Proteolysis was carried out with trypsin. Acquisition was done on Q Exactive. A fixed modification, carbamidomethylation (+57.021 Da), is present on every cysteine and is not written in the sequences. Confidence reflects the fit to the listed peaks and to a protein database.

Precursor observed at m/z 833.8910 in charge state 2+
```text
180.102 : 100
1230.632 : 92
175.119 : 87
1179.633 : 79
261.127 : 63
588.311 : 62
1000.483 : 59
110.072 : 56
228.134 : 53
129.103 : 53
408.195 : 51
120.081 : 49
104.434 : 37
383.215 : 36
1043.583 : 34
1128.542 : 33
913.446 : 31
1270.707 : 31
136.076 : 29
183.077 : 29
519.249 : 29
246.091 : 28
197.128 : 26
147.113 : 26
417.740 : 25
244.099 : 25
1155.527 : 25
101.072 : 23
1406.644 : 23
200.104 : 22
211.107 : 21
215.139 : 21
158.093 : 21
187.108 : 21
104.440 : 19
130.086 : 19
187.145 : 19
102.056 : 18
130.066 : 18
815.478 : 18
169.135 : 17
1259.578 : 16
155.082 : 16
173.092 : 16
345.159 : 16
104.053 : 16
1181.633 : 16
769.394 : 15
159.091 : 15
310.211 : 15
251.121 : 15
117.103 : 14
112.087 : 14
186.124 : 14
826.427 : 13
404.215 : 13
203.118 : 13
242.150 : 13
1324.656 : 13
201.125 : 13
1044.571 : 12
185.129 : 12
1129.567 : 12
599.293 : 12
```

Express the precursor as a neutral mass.
A neutral mass of 1665.767 Da follows from (m/z − 1.00728) × 2.

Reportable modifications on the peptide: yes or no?
Yes. Modification list: oxidation on M2.

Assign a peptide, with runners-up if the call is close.
1. LM(ox)FMQSSGGLTDAHR (prob. 99%)

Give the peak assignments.
immonium Q 101.07
immonium M 104.05
immonium H 110.07
immonium R-NH3 112.09
immonium F 120.08
y1-NH3 158.09
y1 175.12
b2-CH4SO 197.13
int(GGL) 228.13
b2 261.13
y3 383.22
b3 408.20
y5 599.29
y7 769.39
y8 826.43
y9 913.45
y10 1000.48
y11 1128.54
y12 1259.58
y13 1406.64

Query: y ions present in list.
y1, y3, y5, y7, y8, y9, y10, y11, y12 and y13.